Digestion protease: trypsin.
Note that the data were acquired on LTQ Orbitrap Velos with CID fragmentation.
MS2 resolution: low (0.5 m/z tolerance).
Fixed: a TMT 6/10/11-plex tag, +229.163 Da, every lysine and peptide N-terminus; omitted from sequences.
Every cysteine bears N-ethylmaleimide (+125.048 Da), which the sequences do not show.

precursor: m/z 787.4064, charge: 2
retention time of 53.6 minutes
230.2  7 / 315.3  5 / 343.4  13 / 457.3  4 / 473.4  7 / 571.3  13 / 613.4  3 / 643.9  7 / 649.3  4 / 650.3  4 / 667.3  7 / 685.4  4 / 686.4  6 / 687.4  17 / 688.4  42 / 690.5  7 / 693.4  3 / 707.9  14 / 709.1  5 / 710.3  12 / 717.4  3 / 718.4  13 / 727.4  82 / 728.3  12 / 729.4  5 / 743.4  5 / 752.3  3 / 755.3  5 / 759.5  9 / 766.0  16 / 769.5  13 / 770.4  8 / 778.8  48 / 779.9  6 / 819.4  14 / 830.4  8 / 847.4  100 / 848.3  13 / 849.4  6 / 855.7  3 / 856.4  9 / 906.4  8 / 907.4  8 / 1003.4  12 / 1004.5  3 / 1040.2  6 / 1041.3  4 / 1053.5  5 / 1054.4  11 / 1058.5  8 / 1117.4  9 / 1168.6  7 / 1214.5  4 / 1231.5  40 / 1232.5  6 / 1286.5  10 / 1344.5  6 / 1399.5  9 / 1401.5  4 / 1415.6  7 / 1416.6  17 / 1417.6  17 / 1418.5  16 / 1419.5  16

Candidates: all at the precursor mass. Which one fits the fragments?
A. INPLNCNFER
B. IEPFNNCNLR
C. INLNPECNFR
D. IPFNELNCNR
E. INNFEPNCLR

Select E (INNFEPNCLR). How many b and y ions does each candidate match? 7 for A, 5 for B, 6 for C, 4 for D and 13 for E.

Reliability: 0.99
Ions assigned:
b5+	847.4
y5+	727.4
y9+	1231.5
a5+	819.4
b4+	718.4
b5+ iso1	848.3
b1+	343.4
b3+	571.3
y5+ iso1	728.3
y5-NH3+	710.3
y7+	1003.4
b8+	1286.5
b9+	1399.5
y6+	856.4
y8+	1117.4
b7+	1058.5
b5-NH3+	830.4
a4+	690.5
y9+ iso1	1232.5
a1+	315.3
y9-NH3+	1214.5
b2+	457.3
y7+ iso1	1004.5